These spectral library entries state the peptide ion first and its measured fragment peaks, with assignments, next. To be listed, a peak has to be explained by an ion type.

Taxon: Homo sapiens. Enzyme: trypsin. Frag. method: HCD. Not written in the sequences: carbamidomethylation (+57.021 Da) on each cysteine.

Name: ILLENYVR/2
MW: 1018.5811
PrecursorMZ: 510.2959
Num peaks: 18
136.08 1 Y immonium
175.12 6 y(1)
199.18 60 a(2)
215.14 4 internal LE-CO
227.17 31 b(2)
243.13 4 internal LE
274.19 3 y(2)
340.26 1 b(3)
357.18 1 internal LEN
397.21 2 y(6)++
437.25 3 y(3)
534.26 1 y(4)-NH3
551.29 23 y(4)
662.32 1 y(5)-H2O
680.33 40 y(5)
776.39 3 y(6)-NH3
793.42 100 y(6)
906.50 28 y(7)
ID confidence: almost certain

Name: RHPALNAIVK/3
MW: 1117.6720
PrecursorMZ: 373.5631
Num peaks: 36
110.07 43 H immonium
112.09 9 R-NH3 immonium
129.10 55 y(1)-H2O
130.09 48 y(1)-NH3
141.10 25 internal PA-CO
147.11 56 y(1)
147.59 14 b(2)++
157.13 12 internal AL-CO
158.09 8 internal NA-CO
169.10 22 internal PA
185.13 13 internal AL
186.09 11 internal NA
196.11 12 b(3)++
228.13 15 internal LN
231.63 24 b(4)++
246.18 28 y(2)
266.17 19 a(2)
277.14 14 b(2)-NH3
288.17 13 b(5)++
294.17 100 b(2)
299.17 48 internal ALN
345.19 69 b(6)++
370.21 9 internal ALNA
380.71 24 b(7)++
430.30 9 y(4)
434.26 12 a(4)
462.26 44 b(4)
467.26 13 internal PALNA
544.34 12 y(5)
547.34 8 a(5)
575.34 23 b(5)
657.43 16 y(6)
689.38 24 b(6)
728.46 16 y(7)
732.42 28 a(7)
760.42 36 b(7)
ID confidence: almost certain

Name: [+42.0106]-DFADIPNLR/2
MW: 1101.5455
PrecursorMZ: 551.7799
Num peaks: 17
120.08 28 F immonium
130.05 8 a(1)
175.12 9 y(1)
212.10 3 internal PN
277.12 100 a(2)
287.10 15 b(2)-H2O
288.20 4 y(2)
305.11 44 b(2)
334.14 4 internal FAD
358.14 5 b(3)-H2O
376.15 8 b(3)
482.27 6 y(4)-NH3
491.17 18 b(4)
499.30 75 y(4)
612.38 52 y(5)
727.41 73 y(6)
798.45 74 y(7)
ID confidence: almost certain